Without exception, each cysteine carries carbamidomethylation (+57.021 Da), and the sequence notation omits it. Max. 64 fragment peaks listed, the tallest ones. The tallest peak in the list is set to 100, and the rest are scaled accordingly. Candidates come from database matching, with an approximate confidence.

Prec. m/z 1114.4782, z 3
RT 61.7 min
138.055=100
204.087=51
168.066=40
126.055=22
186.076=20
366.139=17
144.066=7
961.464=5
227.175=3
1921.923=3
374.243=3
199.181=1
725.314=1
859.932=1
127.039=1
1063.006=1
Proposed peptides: no reliable match

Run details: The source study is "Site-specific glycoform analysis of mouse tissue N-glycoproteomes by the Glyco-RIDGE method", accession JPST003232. Sample from Mus musculus. Sample conditions: material: stomach. Enzyme used for proteolysis: trypsin. MS instrument: LTQ Orbitrap Velos.